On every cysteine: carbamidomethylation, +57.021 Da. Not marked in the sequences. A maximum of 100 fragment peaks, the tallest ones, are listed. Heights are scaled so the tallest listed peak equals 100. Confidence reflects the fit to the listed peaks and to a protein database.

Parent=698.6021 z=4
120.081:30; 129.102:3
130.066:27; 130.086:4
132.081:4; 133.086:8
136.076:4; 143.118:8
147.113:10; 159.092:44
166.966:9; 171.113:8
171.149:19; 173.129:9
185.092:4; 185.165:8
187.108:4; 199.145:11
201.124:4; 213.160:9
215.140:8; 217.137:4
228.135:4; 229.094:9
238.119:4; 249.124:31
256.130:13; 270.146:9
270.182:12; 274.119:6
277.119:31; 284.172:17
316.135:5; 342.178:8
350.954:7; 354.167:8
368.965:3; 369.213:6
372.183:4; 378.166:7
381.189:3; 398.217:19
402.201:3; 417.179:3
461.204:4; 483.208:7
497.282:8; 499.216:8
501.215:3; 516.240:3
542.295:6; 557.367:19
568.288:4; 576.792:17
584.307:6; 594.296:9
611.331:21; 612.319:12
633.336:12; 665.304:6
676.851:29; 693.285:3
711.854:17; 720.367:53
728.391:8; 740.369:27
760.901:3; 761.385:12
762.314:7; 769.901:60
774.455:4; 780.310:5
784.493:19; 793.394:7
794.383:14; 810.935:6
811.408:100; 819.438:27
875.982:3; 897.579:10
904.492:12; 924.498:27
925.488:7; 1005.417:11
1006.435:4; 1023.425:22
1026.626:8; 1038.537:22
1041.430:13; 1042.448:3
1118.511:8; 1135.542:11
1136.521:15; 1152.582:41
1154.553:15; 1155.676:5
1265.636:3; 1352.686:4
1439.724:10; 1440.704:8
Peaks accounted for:
imm. F 120.081
y1-H2O 129.102
y1-NH3 130.086
internal-GL-CO 143.118
y1 147.113
imm. W 159.092
internal-GL 171.113
internal-VV-CO 171.149
internal-SI-CO 173.129
internal-LV-CO 185.165
internal-VS 187.108
internal-VV 199.145
internal-SI 201.124
internal-LV 213.160
internal-IN 228.135
internal-NN 229.094
a2 249.124
internal-GLV 270.182
internal-SW 274.119
b2 277.119
y2 284.172
internal-INN 342.178
b3 378.166
y3-NH3 381.189
y3 398.217
internal-SSIN 402.201
b4-H2O 461.204
y4 497.282
y10-NH3++ 568.288
y10++ 576.792
y5-NH3 594.296
y5 611.331
y11++ 633.336
y12++ 676.851
b6-H2O 693.285
y13-NH3++ 711.854
y13++ 720.367
y6 740.369
y14-H2O++ 760.901
y14-NH3++ 761.385
y14++ 769.901
y7-H2O 793.394
y7-NH3 794.383
y15-NH3++ 810.935
y7 811.408
y15++ 819.438
y16++ 875.982
y17++ 904.492
y8 924.498
b9-H2O 1023.425
y9 1038.537
b9 1041.430
y10-NH3 1135.542
b10-H2O 1136.521
y10 1152.582
y12 1352.686
y13 1439.724
Proposed sequence: FETTMTSWGLVVSSINNIAENVNHK, 99%
Modified residues: none
Formula: C122H191N33O40S
Precursor mass error: +5.2 ppm
Share of listed intensity explained: 74%
Cleavages seen: 19 of 24
Measured neutral mass: 2790.379 Da
Residues whose order the peaks leave open: F1-E2, T4-W8

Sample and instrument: Derived from Homo sapiens. Proteolysis was carried out with trypsin. Precursors were fragmented using HCD.